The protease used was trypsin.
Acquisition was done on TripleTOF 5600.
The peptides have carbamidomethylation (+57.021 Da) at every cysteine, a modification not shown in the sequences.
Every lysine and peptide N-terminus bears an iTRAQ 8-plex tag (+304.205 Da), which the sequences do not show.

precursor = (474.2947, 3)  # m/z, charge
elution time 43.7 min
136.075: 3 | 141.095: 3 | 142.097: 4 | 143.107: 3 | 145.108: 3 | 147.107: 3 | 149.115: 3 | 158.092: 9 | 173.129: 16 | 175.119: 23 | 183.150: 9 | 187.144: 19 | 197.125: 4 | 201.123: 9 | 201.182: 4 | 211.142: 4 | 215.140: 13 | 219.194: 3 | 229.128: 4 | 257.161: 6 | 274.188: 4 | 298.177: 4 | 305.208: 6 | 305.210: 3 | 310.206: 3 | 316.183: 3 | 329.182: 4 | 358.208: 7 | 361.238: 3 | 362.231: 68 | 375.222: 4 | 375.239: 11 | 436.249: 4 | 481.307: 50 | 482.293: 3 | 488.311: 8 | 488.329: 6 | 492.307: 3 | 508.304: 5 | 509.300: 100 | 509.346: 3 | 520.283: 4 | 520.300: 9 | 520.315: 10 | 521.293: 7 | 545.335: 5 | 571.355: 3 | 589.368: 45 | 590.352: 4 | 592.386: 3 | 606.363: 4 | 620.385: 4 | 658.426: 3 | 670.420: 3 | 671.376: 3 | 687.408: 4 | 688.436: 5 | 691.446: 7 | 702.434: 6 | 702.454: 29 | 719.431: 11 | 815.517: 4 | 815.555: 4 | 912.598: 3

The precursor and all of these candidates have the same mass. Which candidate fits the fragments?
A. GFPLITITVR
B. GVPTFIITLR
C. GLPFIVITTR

A
Matched b and y ion counts: 11 for A, 2 for B and 5 for C.

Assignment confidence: 99%
Peak annotations:
- y1, 175.12
- y2, 274.19
- y3, 375.24
- y4, 488.31
- y5, 589.37
- y6, 702.45
- y8, 912.60
- b1, 362.23
- b2, 509.30
- b3, 606.36
- b4, 719.43
- y1-NH3, 158.09
- y2-NH3, 257.16
- y3-NH3, 358.21
- y5-H2O, 571.36
- a2, 481.31
- a4, 691.45
- internal-TV-CO, 173.13
- internal-IT-CO, 187.14
- internal-TV, 201.12
- internal-IT, 215.14